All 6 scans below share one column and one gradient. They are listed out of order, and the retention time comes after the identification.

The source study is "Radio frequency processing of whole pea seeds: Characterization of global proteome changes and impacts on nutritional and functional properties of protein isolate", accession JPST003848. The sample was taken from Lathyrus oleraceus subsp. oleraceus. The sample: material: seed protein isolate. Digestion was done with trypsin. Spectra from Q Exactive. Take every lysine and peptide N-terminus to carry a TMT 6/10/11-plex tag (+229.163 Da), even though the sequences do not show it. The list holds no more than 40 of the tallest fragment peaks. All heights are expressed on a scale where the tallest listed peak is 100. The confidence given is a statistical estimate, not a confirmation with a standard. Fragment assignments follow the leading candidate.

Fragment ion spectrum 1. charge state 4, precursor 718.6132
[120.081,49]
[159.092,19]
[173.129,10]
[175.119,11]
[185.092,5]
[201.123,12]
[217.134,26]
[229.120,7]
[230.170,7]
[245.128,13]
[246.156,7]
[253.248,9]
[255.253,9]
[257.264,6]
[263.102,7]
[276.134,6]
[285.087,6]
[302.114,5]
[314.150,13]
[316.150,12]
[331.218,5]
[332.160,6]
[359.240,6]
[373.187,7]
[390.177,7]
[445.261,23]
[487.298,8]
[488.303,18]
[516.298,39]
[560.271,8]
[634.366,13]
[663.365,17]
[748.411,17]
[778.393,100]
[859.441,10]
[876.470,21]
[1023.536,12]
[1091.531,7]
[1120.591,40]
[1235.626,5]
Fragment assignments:
175.119 y1
246.156 y2
359.240 y3
487.298 y4
634.366 y5
748.411 y6
876.470 y7
1023.536 y8
1120.591 y9
1235.626 y10
331.218 b1
445.261 b2
516.298 b3
663.365 b4
778.393 b5
859.441 y7-17
1091.531 b8-18
488.303 a3
173.129 int SL-28
201.123 int SL
217.134 int PF-28
229.120 int LD
245.128 int PF
263.102 int FD
276.134 int FQ
302.114 int WD
314.150 int PFS-18
316.150 int SLD
332.160 int PFS
373.187 int PFQ
390.177 int FQN
560.271 int PFSLD
120.081 imm F
159.092 imm W
230.170 cleaved tag
Top hit: TNAFDPFSLDLWDPFQNFQLAR, 99%
Retention time: 108.9 min

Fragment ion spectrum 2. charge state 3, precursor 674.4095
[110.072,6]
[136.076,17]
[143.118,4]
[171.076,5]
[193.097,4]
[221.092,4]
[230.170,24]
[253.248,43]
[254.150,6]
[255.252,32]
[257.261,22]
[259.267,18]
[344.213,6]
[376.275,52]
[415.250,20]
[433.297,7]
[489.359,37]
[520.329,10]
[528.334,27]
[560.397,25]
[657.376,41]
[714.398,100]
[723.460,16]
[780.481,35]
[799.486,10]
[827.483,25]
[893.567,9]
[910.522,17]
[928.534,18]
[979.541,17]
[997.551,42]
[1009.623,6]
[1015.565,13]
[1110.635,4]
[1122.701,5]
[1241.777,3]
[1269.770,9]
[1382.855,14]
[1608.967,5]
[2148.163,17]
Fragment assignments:
376.275 y1
489.359 y2
560.397 y3
723.460 y4
780.481 y5
893.567 y6
344.213 b1
415.250 b2
528.334 b3
657.376 b4
714.398 b5
827.483 b6
928.534 b7
1015.565 b8
910.522 b7-18
997.551 b8-18
1110.635 b9-18
799.486 a6
193.097 int GY-28
221.092 int GY
136.076 imm Y
230.170 cleaved tag
Top hit: NALEGLTSIIGYAIK, 99%
Retention time: 91.7 min

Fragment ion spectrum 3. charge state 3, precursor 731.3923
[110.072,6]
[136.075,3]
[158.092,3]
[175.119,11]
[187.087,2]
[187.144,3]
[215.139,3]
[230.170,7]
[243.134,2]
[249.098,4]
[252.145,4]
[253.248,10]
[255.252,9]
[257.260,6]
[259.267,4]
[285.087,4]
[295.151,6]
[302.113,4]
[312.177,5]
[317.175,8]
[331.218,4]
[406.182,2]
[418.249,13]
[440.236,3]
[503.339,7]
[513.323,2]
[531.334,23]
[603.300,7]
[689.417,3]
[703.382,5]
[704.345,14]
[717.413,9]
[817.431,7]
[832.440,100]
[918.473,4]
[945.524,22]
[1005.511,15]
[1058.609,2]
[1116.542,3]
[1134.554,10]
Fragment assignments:
175.119 y1
312.177 y2
440.236 y3
603.300 y4
704.345 y5
817.431 y6
918.473 y7
1005.511 y8
1134.554 y9
331.218 b1
418.249 b2
531.334 b3
717.413 b4
832.440 b5
945.524 b6
1058.609 b7
158.092 y1-17
295.151 y2-17
1116.542 y9-18
513.323 b3-18
503.339 a3
689.417 a4
187.144 int TL-28
215.139 int TL
243.134 int LE
302.113 int WD
110.072 imm H
136.075 imm Y
230.170 cleaved tag
Top hit: TSLWDLLESTLTYQHR, 99%
Retention time: 87.9 min

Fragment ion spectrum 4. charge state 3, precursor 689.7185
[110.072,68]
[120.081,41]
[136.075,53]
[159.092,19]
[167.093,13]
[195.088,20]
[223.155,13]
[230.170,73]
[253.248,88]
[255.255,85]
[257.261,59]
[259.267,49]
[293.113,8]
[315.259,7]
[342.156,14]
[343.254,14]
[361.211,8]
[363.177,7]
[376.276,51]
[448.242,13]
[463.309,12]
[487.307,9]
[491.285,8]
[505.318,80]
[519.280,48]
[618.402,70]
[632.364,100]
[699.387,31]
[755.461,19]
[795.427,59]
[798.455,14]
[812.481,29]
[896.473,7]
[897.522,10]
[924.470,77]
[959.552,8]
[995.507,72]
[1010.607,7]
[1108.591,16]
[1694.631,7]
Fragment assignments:
376.276 y1
505.318 y2
618.402 y3
755.461 y4
812.481 y5
959.552 y6
361.211 b1
448.242 b2
519.280 b3
632.364 b4
795.427 b5
924.470 b6
995.507 b7
1108.591 b8
487.307 y2-18
491.285 a3
896.473 a6
167.093 int GH-28
195.088 int GH
293.113 int YE
342.156 int FGH
110.072 imm H
120.081 imm F
136.075 imm Y
230.170 cleaved tag
Top hit: MSALYEALFGHIEK, 99%
Retention time: 79.7 min

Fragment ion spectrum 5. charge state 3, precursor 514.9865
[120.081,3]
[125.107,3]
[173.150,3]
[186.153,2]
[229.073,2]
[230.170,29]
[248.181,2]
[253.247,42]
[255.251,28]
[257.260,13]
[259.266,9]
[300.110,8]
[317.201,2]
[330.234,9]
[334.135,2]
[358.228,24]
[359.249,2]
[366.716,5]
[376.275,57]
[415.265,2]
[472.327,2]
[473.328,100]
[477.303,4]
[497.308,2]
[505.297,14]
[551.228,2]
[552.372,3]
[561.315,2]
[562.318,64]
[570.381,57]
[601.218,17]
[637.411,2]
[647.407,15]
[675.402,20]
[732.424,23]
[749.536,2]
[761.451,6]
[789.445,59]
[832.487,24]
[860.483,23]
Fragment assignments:
376.275 y1
473.328 y2
570.381 y3
358.228 b1
505.297 b2
562.318 b3
675.402 b4
732.424 b5
789.445 b6
860.483 b7
359.249 y1-17
552.372 y3-18
330.234 a1
477.303 a2
647.407 a4
761.451 a6
832.487 a7
120.081 imm F
230.170 cleaved tag
Top hit: QFGIGGALPPK, 99%
Retention time: 57.5 min

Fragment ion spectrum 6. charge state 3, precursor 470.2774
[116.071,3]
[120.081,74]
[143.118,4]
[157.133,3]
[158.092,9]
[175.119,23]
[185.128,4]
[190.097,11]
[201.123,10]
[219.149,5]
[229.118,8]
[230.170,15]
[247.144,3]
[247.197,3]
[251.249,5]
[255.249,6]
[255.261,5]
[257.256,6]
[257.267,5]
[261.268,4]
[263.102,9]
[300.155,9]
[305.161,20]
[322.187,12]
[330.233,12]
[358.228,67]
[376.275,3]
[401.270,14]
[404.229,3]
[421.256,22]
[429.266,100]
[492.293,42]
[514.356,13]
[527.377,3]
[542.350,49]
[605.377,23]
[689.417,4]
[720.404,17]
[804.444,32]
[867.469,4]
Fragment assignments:
175.119 y1
322.187 y2
421.256 y3
492.293 y4
605.377 y5
720.404 y6
867.469 y7
358.228 b1
429.266 b2
542.350 b3
689.417 b4
804.444 b5
158.092 y1-17
305.161 y2-17
404.229 y3-17
330.233 a1
401.270 a2
514.356 a3
157.133 int AL-28
185.128 int AL
201.123 int DL-28
219.149 int VF-28
229.118 int DL
247.144 int VF
263.102 int FD
300.155 int DLA
120.081 imm F
230.170 cleaved tag
Top hit: QALFDLAVFR, 99%
Retention time: 76.9 min